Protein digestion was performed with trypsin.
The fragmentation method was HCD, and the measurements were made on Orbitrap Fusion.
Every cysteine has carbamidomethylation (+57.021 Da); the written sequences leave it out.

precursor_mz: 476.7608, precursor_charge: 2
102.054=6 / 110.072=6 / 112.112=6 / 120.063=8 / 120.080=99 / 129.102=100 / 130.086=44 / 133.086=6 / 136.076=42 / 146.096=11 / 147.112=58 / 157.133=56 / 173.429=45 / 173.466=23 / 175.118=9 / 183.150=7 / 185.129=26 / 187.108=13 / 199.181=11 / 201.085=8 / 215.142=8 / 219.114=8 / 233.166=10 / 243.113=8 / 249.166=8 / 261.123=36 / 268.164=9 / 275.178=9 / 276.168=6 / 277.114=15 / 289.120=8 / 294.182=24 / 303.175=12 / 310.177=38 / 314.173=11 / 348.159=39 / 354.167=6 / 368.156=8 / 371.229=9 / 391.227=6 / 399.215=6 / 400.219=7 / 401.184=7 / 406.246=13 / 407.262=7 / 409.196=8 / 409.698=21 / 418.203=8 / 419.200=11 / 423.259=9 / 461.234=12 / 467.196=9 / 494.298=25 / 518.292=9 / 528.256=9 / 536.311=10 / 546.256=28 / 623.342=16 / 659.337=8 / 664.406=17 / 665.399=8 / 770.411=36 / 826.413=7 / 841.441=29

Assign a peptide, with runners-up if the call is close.
1. (+26)-DFKEIFK: very likely, 85%
2. something else: long shot, 15%

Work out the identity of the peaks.
129.10 = y1-H2O; 120.08 = imm. F; 147.11 = y1; 130.09 = y1-NH3; 261.12 = a2; 546.26 = b4; 294.18 = y2; 664.41 = y5; 406.25 = y6^2; 536.31 = y4; 518.29 = y4-H2O; 371.23 = int(KEI); 289.12 = b2; 659.34 = b5; 407.26 = y3; 102.05 = imm. E

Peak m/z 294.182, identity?
The peak at m/z 294.182 is the ion y2, which here means the last 2 residues (FK), charge 1+.